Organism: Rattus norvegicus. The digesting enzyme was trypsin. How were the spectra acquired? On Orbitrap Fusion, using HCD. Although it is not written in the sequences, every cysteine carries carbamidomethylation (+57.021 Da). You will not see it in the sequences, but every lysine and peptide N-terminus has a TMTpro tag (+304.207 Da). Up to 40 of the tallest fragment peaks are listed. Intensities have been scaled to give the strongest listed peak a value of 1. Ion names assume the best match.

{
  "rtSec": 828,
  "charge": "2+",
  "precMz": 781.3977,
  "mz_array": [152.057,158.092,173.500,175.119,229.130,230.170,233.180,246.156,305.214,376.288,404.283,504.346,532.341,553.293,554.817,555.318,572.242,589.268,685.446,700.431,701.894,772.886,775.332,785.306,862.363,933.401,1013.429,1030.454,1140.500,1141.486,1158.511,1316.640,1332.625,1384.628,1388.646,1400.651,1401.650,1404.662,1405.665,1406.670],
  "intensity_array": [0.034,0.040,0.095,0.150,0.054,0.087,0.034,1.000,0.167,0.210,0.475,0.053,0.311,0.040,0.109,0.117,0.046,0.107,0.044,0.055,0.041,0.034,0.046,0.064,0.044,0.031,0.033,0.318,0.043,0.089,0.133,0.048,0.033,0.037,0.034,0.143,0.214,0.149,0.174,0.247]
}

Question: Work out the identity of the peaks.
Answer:
158.092	y(1)-NH3
175.119	y(1)
229.130	y(2)-NH3
246.156	y(2)
305.214	tag ion
376.288	a(1)
404.283	b(1)
504.346	a(2)
532.341	b(2)
572.242	y(6)-NH3
589.268	y(6)
700.431	b(4)
772.886	prec-NH3++
775.332	y(8)
862.363	y(9)
933.401	y(10)
1013.429	y(11)-NH3
1030.454	y(11)
1140.500	y(12)-H2O
1141.486	y(12)-NH3
1158.511	y(12)
1316.640	b(11)

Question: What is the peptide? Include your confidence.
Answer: VQPASGENGGDAR
Confidence in the match: almost certain

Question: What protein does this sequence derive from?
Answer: Oxysterol-binding protein (Osbp, D4A9D8), residues 653 to 665.

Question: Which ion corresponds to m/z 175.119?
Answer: The signal at m/z 175.119 corresponds to y(1), namely the last residue (R), charge 1+.